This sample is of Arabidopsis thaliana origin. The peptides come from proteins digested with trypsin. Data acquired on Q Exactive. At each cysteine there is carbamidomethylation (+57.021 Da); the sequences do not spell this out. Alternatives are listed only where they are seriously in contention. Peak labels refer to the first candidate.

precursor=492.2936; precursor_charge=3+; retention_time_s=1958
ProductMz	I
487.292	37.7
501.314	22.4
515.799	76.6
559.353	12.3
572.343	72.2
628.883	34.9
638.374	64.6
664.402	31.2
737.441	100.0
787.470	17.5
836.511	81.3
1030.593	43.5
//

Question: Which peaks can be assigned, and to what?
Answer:
m/z 737.441: y_6
m/z 836.511: y_7
m/z 515.799: y_9^2
m/z 572.343: y_10^2
m/z 638.374: y_5
m/z 1030.593: y_9
m/z 487.292: y_8^2
m/z 628.883: y_11^2
m/z 664.402: y_12^2
m/z 501.314: y_4

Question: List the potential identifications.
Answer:
#1 FAIIGHVVHLVNR (confidence 0.99)

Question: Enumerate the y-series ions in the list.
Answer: y4, y5, y6, y7, y8, y9, y10, y11 and y12.

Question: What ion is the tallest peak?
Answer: It is y_6 at m/z 737.441: the last 6 residues (VHLVNR), charge 1+.

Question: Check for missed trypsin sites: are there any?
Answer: Count: 0.